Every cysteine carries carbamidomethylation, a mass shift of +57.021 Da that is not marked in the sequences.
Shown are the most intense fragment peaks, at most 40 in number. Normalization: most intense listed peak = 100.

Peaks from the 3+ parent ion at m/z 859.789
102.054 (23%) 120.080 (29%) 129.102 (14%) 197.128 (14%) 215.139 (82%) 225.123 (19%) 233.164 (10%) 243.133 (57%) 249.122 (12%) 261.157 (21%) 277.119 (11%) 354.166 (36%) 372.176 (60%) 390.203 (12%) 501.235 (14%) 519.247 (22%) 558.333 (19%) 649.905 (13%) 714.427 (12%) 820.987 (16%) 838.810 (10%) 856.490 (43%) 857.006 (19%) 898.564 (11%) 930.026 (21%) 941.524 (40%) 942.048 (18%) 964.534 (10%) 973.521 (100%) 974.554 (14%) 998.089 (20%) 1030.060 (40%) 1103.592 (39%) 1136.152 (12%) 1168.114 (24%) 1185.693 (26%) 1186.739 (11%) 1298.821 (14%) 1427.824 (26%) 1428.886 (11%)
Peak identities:
261.157 → y2 +NK
558.333 → y5 +PSL
898.564 → y8 +ARL
1185.693 → y11 +SSL
649.905 → y12^2 +L
1427.824 → y13 +E
714.427 → y13^2
856.490 → y16^2 +ANV
973.521 → y18^2 +SM[Oxidation]
1030.060 → y19^2 +L
1103.592 → y20^2 +F
1168.114 → y21^2 +E
243.133 → b2 +EL
372.176 → b3 +E
519.247 → b4 +F
129.102 → y1-H2O
941.524 → y18-CH4SO^2
964.534 → y18-H2O^2
225.123 → b2-H2O
354.166 → b3-H2O
501.235 → b4-H2O
102.054 → a1
215.139 → a2
249.122 → internal EF-CO
277.119 → internal EF
390.203 → internal LEF
120.080 → imm(F)
Top candidate: ELEFLSM[Oxidation]ANVELSSLARLPSLNK
Estimated probability: 99%
Competing matches: none
Mods: oxidation on M7 | Elemental formula: C113H189N29O37S | Calculated mass: 2576.3520 Da | Explained intensity: 81% | Backbone bonds with an ion: 11 of 22 | From protein: Acidic leucine-rich nuclear phosphoprotein 32 family member E (ANP32E, Q9BTT0) | Position in protein: 43-65 | Protein's organism: Homo sapiens | Neutral mass: 2576.345 Da | Order not shown by the fragments: E1-L2, S6-M7, A8-V10, S13-L15, A16-L18, P19-L21, N22-K23

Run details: Sample from Homo sapiens. The digest was prepared with trypsin. The fragmentation method was HCD.